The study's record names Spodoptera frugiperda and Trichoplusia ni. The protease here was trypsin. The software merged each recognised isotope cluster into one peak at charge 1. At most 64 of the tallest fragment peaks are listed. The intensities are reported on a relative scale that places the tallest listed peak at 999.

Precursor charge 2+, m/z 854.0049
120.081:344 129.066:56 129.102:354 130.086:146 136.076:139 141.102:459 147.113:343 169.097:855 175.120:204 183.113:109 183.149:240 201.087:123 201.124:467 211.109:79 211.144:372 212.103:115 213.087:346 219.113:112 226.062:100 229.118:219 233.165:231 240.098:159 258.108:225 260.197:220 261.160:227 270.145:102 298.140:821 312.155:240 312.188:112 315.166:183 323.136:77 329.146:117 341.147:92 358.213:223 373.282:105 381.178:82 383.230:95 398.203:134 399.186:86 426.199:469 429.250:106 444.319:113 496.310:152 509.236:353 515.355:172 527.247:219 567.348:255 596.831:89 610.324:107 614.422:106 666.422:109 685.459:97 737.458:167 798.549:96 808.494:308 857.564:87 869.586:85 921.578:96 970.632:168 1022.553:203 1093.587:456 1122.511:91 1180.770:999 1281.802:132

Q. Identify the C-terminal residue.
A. Lysine (K)

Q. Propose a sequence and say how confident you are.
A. PAEQTPLTALAVAALIK (prob. 0.99)

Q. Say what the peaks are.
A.
129.102  y1-H2O
130.086  y1-NH3
141.102  a2
147.113  y1
169.097  b2
183.149  int(PL-CO)
201.087  int(AE)
211.144  int(PL)
240.098  int(EQ-H2O)
258.108  int(EQ)
260.197  y2
270.145  a3
298.140  b3
329.146  int(AEQ)
373.282  y3
383.230  int(PLTA)
398.203  a4
426.199  b4
444.319  y4
496.310  int(PLTAL)
509.236  b5-H2O
515.355  y5
527.247  b5
567.348  int(PLTALA)
614.422  y6
685.459  y7
798.549  y8
869.586  y9
970.632  y10
1022.553  b10
1093.587  b11
1180.770  y12

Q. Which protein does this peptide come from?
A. SFRICE_008686 (SFRICE_008686, A0A2H1VX41, Spodoptera frugiperda), residues 181 to 197; the same sequence is also encoded elsewhere (other genes: 2).

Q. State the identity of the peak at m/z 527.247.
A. The ion at m/z 527.247 is b5, corresponding to the first 5 residues (PAEQT), charge 1+.

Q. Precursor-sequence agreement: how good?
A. A theoretical m/z of 854.0062 puts the error at -1.5 ppm.

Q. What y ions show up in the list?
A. y1, y2, y3, y4, y5, y6, y7, y8, y9, y10 and y12.